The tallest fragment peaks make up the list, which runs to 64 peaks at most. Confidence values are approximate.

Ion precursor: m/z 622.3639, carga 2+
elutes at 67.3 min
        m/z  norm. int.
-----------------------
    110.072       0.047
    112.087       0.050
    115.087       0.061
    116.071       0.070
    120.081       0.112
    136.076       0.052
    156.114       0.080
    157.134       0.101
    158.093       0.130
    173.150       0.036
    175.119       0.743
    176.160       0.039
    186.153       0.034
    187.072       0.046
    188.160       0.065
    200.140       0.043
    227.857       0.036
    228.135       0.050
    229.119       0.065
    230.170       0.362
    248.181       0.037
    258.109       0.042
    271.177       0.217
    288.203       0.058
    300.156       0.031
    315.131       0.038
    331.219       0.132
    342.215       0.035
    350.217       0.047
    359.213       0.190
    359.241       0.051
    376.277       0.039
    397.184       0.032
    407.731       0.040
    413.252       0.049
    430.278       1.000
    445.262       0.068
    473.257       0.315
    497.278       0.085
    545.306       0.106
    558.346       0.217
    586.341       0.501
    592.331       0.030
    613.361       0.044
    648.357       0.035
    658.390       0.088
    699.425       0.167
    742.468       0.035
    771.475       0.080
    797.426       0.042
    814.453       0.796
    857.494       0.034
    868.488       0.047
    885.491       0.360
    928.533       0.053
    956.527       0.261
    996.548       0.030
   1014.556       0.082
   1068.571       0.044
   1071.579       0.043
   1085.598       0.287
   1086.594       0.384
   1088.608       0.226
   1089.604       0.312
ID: [TMT6plex]-ENLIDAAIR (very strong)
PTMs: a TMT 6/10/11-plex tag on the N-terminus; Monoisotopic mass: 1242.7135 Da; Bond coverage: 8 of 8; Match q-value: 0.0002; Observed mass: 1242.713 Da
Peaks accounted for: 112.09 -> imm. R-17, 158.09 -> y1-17, 175.12 -> y1, 187.07 -> DA internal, 200.14 -> NL-28 internal, 228.14 -> NL internal, 229.12 -> ID internal, 230.17 -> cleaved tag, 258.11 -> DAA internal, 271.18 -> y2-17, 288.20 -> y2, 300.16 -> IDA internal, 331.22 -> a1, 342.22 -> y3-17, 359.21 -> b1, 359.24 -> y3, 413.25 -> y4-17, 430.28 -> y4, 445.26 -> a2, 473.26 -> b2, 545.31 -> y5, 558.35 -> a3, 586.34 -> b3, 613.36 -> prec-18^2, 658.39 -> y6, 699.43 -> b4, 771.48 -> y7, 797.43 -> b5-17, 814.45 -> b5, 857.49 -> a6, 868.49 -> y8-17, 885.49 -> b6, 928.53 -> a7, 956.53 -> b7

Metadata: organism=Drosophila melanogaster. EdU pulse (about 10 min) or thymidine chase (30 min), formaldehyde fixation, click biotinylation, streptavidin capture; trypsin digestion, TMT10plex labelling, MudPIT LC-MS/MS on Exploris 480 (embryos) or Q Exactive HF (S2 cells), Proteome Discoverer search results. The sample: extract: iPOND streptavidin pull-down of EdU-labelled nascent chromatin; multiplexed conditions: EdU pulse and thymidine chase replicates. The protein sample was treated with trypsin for digestion. Precursor fragmentation: HCD.